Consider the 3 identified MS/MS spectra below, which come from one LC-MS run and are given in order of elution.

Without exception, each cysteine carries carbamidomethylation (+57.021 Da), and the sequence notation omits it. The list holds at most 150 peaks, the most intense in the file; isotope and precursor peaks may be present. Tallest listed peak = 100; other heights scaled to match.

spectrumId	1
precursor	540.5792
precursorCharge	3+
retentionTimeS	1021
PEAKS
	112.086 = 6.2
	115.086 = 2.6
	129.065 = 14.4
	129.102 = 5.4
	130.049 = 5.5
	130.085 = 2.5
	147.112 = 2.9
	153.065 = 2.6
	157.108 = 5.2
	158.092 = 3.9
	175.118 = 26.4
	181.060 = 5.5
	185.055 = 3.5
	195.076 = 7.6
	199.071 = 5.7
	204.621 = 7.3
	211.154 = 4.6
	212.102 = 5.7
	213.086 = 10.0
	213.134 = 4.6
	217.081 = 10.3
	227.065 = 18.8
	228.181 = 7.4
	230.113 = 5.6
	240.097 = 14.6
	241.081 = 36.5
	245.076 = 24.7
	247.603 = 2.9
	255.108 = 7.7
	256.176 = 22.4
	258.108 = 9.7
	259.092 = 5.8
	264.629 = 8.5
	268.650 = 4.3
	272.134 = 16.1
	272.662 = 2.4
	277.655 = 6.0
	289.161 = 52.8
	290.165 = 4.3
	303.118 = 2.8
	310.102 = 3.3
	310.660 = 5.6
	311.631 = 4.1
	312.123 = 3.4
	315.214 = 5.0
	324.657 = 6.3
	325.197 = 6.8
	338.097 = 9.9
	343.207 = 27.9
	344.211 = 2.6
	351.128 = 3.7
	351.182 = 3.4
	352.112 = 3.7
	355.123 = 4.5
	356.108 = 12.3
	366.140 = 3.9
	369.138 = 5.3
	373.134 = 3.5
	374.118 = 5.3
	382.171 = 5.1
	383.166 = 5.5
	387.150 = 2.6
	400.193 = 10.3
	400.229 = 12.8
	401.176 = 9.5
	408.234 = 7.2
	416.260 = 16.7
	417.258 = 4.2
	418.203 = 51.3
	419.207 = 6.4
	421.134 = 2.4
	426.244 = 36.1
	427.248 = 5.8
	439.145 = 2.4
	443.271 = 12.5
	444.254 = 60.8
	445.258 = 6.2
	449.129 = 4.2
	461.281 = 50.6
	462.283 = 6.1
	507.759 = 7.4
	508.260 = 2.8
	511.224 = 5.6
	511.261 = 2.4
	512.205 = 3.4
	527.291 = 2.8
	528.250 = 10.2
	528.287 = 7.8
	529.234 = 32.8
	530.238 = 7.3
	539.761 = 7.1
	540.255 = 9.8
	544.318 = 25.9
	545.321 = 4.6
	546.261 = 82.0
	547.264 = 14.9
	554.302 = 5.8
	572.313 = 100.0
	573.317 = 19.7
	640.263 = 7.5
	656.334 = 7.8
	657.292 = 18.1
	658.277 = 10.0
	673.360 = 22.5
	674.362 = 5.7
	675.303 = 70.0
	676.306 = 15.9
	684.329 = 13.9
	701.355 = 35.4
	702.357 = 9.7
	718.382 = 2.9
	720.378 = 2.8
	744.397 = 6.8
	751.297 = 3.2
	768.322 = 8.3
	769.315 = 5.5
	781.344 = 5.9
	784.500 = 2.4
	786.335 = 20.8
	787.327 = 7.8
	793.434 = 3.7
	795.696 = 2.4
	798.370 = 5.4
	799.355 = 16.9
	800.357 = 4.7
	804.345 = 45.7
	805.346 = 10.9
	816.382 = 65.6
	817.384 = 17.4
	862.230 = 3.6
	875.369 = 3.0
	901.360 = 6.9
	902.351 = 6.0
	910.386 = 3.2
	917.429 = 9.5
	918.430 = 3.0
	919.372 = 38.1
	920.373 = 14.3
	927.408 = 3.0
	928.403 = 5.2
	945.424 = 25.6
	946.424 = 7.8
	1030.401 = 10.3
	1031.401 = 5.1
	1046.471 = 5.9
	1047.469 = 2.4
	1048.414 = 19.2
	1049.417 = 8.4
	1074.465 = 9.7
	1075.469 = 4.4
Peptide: RVSTQEDEEQENR, probability 99%
Precursor neutral mass: 1618.716 Da
Marked peaks: 112.086: R-NH3 immonium, 157.108: y1-H2O, 158.092: y1-NH3, 175.118: y1, 212.102: int TQ-H2O, 217.081: int ED-CO, 227.065: int ED-H2O, 228.181: a2, 230.113: int TQ, 240.097: int QE-H2O, 241.081: int EE-H2O, 245.076: int ED, 256.176: b2, 258.108: int QE, 259.092: int EE, 264.629: y4-H2O^2, 272.134: y2-NH3, 277.655: b5-H2O^2, 289.161: y2, 290.165: y2 M+1, 315.214: a3, 325.197: b3-H2O, 343.207: b3, 344.211: b3 M+1, 351.182: b6^2, 355.123: int QED-H2O, 356.108: int EDE-H2O, 369.138: int EEQ-H2O, 373.134: int QED, 374.118: int EDE, 387.150: int EEQ, 400.193: y3-H2O, 401.176: y3-NH3, 416.260: a4, 418.203: y3, 419.207: y3 M+1, 426.244: b4-H2O, 427.248: b4-H2O M+1, 444.254: b4, 445.258: b4 M+1, 528.250: y4-H2O, 529.234: y4-NH3, 530.238: y4-NH3 M+1, 544.318: a5, 545.321: a5 M+1, 546.261: y4, 547.264: y4 M+1, 554.302: b5-H2O, 572.313: b5, 573.317: b5 M+1, 657.292: y5-H2O, 658.277: y5-NH3, 673.360: a6, 674.362: a6 M+1, 675.303: y5, 676.306: y5 M+1, 684.329: b6-NH3, 701.355: b6, 702.357: b6 M+1, 786.335: y6-H2O, 798.370: b7-H2O, 799.355: b7-NH3, 800.357: b7-NH3 M+1, 804.345: y6, 805.346: y6 M+1, 816.382: b7, 817.384: b7 M+1, 901.360: y7-H2O, 902.351: y7-NH3, 917.429: a8, 918.430: a8 M+1, 919.372: y7, 920.373: y7 M+1, 927.408: b8-H2O, 928.403: b8-NH3, 945.424: b8, 946.424: b8 M+1, 1030.401: y8-H2O, 1031.401: y8-H2O M+1, 1046.471: a9, 1047.469: a9 M+1, 1048.414: y8, 1049.417: y8 M+1, 1074.465: b9, 1075.469: b9 M+1

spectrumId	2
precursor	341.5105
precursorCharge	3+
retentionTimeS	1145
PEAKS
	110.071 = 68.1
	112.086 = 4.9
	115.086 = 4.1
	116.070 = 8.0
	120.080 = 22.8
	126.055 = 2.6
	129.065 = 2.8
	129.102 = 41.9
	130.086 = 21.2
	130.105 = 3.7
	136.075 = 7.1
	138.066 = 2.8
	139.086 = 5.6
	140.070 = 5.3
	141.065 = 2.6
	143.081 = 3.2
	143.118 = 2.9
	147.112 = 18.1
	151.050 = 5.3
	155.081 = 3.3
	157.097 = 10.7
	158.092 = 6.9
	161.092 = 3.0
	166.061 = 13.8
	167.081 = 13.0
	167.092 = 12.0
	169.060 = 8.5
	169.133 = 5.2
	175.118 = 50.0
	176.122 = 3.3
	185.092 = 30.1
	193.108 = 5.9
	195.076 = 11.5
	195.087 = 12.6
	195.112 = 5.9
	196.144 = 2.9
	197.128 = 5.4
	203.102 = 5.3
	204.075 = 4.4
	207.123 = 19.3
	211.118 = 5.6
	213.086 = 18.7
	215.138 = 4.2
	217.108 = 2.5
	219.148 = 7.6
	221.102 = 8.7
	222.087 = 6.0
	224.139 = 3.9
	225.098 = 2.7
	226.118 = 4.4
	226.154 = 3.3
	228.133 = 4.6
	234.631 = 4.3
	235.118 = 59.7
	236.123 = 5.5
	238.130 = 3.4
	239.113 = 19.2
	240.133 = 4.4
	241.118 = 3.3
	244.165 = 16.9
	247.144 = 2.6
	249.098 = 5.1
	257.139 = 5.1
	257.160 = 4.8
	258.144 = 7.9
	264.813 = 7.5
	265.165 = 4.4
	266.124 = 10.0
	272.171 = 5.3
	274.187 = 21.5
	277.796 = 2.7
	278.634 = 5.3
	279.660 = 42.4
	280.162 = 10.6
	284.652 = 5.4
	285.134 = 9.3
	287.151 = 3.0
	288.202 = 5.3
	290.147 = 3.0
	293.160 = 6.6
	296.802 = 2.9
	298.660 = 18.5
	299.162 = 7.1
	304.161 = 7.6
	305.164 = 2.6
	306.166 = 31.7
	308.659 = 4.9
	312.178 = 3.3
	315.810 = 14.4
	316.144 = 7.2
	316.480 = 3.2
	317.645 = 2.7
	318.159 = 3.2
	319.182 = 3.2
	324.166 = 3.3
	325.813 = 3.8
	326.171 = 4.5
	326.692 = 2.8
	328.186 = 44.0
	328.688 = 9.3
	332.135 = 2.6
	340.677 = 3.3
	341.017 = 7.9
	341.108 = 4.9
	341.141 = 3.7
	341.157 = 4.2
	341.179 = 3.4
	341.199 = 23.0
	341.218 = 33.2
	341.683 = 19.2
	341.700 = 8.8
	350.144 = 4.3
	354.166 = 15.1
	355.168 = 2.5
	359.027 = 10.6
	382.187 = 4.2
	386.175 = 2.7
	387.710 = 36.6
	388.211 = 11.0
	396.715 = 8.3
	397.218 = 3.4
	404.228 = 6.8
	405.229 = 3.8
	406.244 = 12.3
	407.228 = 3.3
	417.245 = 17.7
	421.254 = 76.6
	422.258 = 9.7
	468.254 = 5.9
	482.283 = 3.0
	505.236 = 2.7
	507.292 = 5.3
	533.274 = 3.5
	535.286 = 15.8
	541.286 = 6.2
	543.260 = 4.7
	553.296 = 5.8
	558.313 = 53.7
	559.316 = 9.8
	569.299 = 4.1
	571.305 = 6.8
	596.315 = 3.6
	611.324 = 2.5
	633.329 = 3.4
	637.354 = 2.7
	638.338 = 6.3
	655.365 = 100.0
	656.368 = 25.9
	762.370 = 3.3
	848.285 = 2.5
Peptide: [+42.0106]-STHPHFVR, probability 99%
Precursor neutral mass: 1021.510 Da
Marked peaks: 110.071: H immonium, 112.086: R-NH3 immonium, 120.080: F immonium, 158.092: y1-NH3, 175.118: y1, 176.122: y1 M+1, 203.102: a2, 207.123: int HP-CO, 211.118: int TH-CO, 213.086: b2-H2O, 219.148: int FV-CO, 221.102: int TH-H2O, 235.118: int HP, 236.123: int HP M+1, 239.113: int TH, 247.144: int FV, 257.139: int HF-CO, 257.160: y2-NH3, 264.813: y6^3, 274.187: y2, 279.660: y4^2, 280.162: y4^2 M+1, 285.134: int HF, 328.186: y5^2, 328.688: y5^2 M+1, 350.144: b3-H2O, 382.187: int PHF, 396.715: y6^2, 397.218: y6^2 M+1, 404.228: y3-NH3, 405.229: y3-NH3 M+1, 421.254: y3, 422.258: y3 M+1, 541.286: y4-NH3, 558.313: y4, 559.316: y4 M+1, 638.338: y5-NH3, 655.365: y5, 656.368: y5 M+1

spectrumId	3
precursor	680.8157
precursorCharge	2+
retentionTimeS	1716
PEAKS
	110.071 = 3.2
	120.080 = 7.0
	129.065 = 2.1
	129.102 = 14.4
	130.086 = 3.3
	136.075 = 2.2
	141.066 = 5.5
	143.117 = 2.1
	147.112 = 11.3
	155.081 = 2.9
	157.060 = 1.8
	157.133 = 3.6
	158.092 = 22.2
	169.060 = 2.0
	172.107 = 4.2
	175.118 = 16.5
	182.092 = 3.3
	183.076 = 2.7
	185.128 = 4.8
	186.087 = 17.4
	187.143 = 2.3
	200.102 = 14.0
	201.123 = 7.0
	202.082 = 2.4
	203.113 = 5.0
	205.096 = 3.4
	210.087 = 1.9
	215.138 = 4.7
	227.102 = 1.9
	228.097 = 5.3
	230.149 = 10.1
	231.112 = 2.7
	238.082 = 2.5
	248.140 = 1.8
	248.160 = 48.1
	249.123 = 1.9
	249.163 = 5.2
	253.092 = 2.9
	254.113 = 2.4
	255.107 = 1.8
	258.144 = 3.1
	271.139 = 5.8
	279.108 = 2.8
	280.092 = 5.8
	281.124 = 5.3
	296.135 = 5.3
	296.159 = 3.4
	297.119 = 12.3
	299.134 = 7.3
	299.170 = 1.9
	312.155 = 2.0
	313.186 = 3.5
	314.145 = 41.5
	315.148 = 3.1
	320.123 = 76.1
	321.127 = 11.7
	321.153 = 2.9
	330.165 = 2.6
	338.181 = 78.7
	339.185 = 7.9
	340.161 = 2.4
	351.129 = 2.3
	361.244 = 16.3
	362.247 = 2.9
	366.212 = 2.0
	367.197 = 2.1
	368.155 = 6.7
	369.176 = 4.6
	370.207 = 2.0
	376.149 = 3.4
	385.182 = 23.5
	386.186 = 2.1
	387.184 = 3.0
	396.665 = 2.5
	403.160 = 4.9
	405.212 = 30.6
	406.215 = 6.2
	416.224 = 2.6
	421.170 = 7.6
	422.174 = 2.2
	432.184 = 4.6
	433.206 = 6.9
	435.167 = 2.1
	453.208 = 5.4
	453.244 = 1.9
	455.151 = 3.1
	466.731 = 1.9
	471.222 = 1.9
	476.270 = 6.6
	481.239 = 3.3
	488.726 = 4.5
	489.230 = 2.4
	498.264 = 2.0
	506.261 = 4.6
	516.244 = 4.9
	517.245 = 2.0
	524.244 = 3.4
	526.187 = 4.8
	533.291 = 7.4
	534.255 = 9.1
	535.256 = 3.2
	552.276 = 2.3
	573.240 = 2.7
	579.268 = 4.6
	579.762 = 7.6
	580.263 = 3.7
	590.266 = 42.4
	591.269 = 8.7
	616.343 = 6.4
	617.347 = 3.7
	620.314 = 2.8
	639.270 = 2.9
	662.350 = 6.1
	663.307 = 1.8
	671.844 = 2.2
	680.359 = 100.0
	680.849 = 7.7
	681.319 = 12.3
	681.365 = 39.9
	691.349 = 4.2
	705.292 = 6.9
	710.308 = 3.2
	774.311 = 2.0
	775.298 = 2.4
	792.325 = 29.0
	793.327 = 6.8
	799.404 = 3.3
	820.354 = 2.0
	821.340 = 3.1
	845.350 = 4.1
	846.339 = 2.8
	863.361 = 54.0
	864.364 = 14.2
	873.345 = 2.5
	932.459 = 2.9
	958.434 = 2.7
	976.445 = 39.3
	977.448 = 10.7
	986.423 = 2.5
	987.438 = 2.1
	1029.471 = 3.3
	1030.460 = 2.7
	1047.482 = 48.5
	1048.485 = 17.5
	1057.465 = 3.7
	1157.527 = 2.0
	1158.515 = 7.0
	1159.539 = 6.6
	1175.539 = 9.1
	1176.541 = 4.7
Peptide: NAQALASDHDYR, probability 99%
Precursor neutral mass: 1359.617 Da
Marked peaks: 110.071: H immonium, 136.075: Y immonium, 157.133: int AL-CO, 158.092: a2, 169.060: b2-NH3, 172.107: int AQ-CO, 175.118: y1, 185.128: int AL, 186.087: b2, 200.102: int AQ, 253.092: int DH, 271.139: int AQA, 296.135: b3-H2O, 297.119: b3-NH3, 313.186: int QAL, 314.145: b3, 315.148: b3 M+1, 321.153: y2-NH3, 338.181: y2, 339.185: y2 M+1, 368.155: b4-NH3, 385.182: b4, 386.186: b4 M+1, 387.184: int LASD, 396.665: y6^2, 432.184: y7^2, 453.208: y3, 455.151: int SDHD, 481.239: b5-NH3, 488.726: y8^2, 489.230: y8^2 M+1, 498.264: b5, 524.244: y9^2, 552.276: b6-NH3, 573.240: y4-NH3, 579.268: y10-H2O^2, 579.762: y10-NH3^2, 580.263: y10-NH3^2 M+1, 590.266: y4, 591.269: y4 M+1, 705.292: y5, 774.311: y6-H2O, 775.298: y6-NH3, 792.325: y6, 793.327: y6 M+1, 845.350: y7-H2O, 846.339: y7-NH3, 863.361: y7, 864.364: y7 M+1, 958.434: y8-H2O, 976.445: y8, 977.448: y8 M+1, 1029.471: y9-H2O, 1030.460: y9-NH3, 1047.482: y9, 1048.485: y9 M+1, 1157.527: y10-H2O, 1158.515: y10-NH3, 1175.539: y10, 1176.541: y10 M+1

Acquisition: This sample is of Homo sapiens origin. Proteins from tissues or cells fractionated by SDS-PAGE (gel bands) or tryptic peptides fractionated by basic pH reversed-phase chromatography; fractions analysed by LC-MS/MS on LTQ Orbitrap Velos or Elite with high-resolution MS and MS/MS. Sample conditions: clinical group: histologically normal; time: adult; material: heart; extract: SDS-PAGE gel protein fractionation; method: gel fractionation, LTQ Orbitrap Elite; fraction: 06. The proteins were cleaved with trypsin. Fragmentation by HCD.